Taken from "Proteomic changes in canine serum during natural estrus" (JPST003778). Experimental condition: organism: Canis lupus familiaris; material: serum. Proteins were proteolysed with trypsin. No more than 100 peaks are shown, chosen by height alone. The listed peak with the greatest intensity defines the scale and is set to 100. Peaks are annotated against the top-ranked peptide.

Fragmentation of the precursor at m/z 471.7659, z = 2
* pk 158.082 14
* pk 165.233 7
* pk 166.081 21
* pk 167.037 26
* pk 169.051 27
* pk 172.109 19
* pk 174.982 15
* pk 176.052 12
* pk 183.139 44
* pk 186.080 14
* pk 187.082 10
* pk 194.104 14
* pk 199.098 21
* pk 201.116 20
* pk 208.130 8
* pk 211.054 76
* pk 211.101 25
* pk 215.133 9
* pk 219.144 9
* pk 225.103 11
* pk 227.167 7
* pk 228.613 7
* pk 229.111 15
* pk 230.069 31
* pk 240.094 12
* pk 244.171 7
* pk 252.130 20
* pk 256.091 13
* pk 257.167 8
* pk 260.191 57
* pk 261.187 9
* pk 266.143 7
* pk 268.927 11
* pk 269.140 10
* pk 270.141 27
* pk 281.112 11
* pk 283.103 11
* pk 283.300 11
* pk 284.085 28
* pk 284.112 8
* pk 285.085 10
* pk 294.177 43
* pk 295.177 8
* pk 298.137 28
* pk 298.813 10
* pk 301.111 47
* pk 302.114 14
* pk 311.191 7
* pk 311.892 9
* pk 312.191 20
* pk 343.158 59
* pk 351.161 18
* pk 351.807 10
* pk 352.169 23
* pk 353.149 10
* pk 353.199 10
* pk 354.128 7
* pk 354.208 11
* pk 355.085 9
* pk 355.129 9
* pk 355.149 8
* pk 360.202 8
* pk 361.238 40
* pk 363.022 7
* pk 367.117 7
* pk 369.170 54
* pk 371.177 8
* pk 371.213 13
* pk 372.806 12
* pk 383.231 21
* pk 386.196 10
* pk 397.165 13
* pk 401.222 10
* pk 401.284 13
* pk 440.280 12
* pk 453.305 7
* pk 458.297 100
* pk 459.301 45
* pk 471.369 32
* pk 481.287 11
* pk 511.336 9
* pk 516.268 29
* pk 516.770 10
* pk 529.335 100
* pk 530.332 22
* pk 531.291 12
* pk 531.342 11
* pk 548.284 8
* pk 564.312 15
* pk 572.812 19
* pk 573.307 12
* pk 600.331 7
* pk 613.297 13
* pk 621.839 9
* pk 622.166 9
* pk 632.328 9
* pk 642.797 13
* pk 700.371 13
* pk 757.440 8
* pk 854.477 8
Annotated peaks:
- 260.191: y2
- 361.238: y3
- 458.297: y4
- 529.335: y5
- 757.440: y7
- 301.111: b3
- 440.280: y4-H2O
- 854.477: y8-NH3
- 283.103: b3-H2O
- 284.085: b3-NH3
- 397.165: b4-NH3
- 252.130: internal APT-H2O
- 270.141: internal APT
- 294.177: internal PTL-H2O
- 312.191: internal PTL
- 343.158: internal NDI
- 302.114: b3 13C
- 459.301: y4 13C
Top candidate: ANDIAPTLK, probability 0.98
Modifications: none; Molecular formula: C41H71N11O14; Error: -1.0 ppm; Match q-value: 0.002; Measured neutral mass: 941.517 Da